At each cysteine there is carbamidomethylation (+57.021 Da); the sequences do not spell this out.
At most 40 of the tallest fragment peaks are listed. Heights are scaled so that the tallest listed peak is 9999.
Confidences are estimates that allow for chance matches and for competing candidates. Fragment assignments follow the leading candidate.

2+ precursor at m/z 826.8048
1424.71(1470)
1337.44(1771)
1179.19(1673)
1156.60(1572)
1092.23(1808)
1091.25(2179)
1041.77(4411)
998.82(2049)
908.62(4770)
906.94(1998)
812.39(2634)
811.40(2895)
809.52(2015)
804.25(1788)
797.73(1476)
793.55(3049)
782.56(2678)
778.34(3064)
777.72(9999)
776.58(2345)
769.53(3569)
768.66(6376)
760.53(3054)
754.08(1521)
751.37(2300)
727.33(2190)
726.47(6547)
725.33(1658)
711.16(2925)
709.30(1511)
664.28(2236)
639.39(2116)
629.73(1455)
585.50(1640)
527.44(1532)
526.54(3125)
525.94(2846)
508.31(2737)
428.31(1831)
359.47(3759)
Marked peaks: 359.47 is y3; 526.54 is y4; 639.39 is y5; 726.47 is y6; 797.73 is y7; 1041.77 is y9; 1156.60 is y10; 629.73 is y11++; 1424.71 is y12; 428.31 is y4-H3PO4; 508.31 is y4-H2O; 709.30 is b6-H2O; 777.72 is precursor-H3PO4++
Candidate: EVS(+79.97)TDDEASLS(+79.97)PSR - 0.70 / EVST(+79.97)DDEASLS(+79.97)PSR - 0.25
The peaks do not settle the modification site.
Measured neutral mass: 1651.595 Da

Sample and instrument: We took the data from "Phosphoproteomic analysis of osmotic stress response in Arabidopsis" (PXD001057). The sample under study is from Arabidopsis thaliana. Sample conditions: strain: Columbia-0; genotype: wild type; time: 10 d growth, 5 min treatment; medium: modified Murashige and Skoog liquid medium with 1% sucrose; extract: soluble fraction, phosphopeptides enriched by TiO2; fraction: SCX fraction 3. Spectra were acquired on LTQ Orbitrap. The fragment scans are low resolution (about ±0.5 m/z).